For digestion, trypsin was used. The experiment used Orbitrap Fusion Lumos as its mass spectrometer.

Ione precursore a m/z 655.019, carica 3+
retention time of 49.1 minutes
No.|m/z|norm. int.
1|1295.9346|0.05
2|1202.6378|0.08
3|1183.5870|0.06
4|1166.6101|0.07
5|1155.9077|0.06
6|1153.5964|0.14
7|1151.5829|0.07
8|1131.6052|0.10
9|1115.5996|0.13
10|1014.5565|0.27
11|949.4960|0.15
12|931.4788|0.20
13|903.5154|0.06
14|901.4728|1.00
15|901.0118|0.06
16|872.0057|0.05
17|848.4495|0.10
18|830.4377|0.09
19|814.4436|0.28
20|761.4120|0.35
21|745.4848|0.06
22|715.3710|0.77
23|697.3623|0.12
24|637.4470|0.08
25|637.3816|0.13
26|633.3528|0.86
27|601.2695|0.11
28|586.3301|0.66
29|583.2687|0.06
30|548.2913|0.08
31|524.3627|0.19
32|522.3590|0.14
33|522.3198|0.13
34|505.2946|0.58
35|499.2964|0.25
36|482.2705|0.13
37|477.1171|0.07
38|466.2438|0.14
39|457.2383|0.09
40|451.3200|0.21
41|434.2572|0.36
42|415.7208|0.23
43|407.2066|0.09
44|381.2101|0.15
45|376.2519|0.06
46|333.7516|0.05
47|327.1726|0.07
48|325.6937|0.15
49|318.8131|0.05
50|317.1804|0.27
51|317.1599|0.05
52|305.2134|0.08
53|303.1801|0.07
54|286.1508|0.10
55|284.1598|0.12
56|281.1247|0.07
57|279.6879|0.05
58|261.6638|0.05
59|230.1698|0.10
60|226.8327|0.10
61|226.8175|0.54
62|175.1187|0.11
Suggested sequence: [TMTpro]-EAQQSTLSVESPVQR [confident, 99%]
Theoretical neutral mass: 1962.0343 Da
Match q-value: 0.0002
Order not shown by the fragments: P12-V13
Ions assigned:
m/z 901.4728: y8+
m/z 633.3528: b3+
m/z 715.3710: y6+
m/z 586.3301: y5+
m/z 505.2946: b2+
m/z 434.2572: b1+
m/z 761.4120: b4+
m/z 814.4436: y7+
m/z 1014.5565: y9+
m/z 499.2964: y4+
m/z 931.4788: b6-H2O+
m/z 949.4960: b6+
m/z 1115.5996: y10+
m/z 482.2705: y4-NH3+
m/z 697.3623: y6-H2O+
m/z 284.1598: int SPV
m/z 175.1187: y1+
m/z 286.1508: y2-NH3+
m/z 1131.6052: b8-H2O+
m/z 848.4495: b5+
m/z 830.4377: b5-H2O+
m/z 1202.6378: y11+
m/z 305.2134: intact tag
m/z 303.1801: y2+